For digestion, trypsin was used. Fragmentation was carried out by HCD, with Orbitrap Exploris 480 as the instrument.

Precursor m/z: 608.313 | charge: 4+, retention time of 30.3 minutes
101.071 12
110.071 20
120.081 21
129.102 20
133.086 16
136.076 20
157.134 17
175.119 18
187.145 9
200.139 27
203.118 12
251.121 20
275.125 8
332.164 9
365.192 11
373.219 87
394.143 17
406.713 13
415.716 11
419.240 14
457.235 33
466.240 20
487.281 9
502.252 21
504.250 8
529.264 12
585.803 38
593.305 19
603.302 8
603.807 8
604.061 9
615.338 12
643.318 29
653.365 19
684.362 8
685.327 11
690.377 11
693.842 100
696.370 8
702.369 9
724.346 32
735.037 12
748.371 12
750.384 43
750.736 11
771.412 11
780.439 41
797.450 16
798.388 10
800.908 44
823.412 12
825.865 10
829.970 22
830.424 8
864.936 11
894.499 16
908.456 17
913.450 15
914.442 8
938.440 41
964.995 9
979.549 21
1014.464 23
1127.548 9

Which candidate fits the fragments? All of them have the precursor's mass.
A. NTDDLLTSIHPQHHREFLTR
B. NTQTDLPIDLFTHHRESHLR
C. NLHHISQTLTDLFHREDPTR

Answer: C

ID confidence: almost certain
Fragment assignments: y1 at 175.119, y3 at 373.219, y8++ at 529.264, y9++ at 585.803, y10++ at 643.318, y11++ at 693.842, y12++ at 750.384, y13++ at 800.908, y14++ at 864.936, y15++ at 908.456, y16++ at 964.995, y18+++ at 735.037, b3 at 365.192, b4 at 502.252, b5 at 615.338, b6 at 702.369, b7 at 830.424, b7++ at 415.716, b8++ at 466.240, y11-NH3++ at 685.327, b6-H2O at 684.362, b7-H2O++ at 406.713, b8-NH3 at 914.442, b8-H2O++ at 457.235, a2 at 200.139, precursor-H2O++++ at 603.807, precursor-NH3++++ at 604.061, internal-HH at 275.125, imm Q at 101.071, imm H at 110.071, imm F at 120.081